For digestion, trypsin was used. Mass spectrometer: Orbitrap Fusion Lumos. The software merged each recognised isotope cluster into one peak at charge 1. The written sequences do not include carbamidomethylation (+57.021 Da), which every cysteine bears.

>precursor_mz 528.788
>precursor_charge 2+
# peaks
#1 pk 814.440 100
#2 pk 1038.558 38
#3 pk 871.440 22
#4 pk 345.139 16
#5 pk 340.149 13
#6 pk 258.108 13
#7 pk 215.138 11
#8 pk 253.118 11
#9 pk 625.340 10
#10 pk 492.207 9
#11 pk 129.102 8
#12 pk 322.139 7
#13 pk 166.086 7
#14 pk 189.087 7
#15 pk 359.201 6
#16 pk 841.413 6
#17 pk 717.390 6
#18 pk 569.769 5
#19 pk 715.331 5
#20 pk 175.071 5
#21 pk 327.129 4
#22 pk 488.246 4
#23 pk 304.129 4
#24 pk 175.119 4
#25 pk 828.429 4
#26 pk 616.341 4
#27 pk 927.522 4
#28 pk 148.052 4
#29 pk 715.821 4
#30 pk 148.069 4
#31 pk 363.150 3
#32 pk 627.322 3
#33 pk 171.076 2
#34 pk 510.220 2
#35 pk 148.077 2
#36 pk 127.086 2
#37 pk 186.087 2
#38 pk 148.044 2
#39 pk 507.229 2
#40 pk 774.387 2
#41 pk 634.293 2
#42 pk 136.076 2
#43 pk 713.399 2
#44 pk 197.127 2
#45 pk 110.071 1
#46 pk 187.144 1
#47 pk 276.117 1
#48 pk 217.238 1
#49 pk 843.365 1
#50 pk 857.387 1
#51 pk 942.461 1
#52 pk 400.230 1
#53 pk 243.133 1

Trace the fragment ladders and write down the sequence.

With m/z 528.788 and charge 2+, the precursor has a neutral mass of 1055.561 Da.

The y series goes from the C-terminus, and its starting value is water plus a proton (19.018):
y1 175.119: +156.101 = R
y3 359.201: +184.082 = a gap, perhaps P + S
y4 488.246: +129.045 = E
y5 616.341: +128.095 = K
y6 717.390: +101.049 = T
y7 814.440: +97.050 = P
y8 927.522: +113.082 = L/I
Difference between MH+ and the last y ion: 129.05 = E

These singly charged ions give only part of the sequence: ELPTKE<gap 184.082>R. I and L are not distinguished.

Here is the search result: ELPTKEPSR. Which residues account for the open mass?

- PS: calculated 184.085, observed 184.082
Its calculated mass is 1055.561 Da, and the precursor gives 1055.561.

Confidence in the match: confident
Fragment matches: {"175.119": "y1", "359.201": "y3", "488.246": "y4", "616.341": "y5", "717.390": "y6", "814.440": "y7", "927.522": "y8", "243.133": "b2", "215.138": "a2"}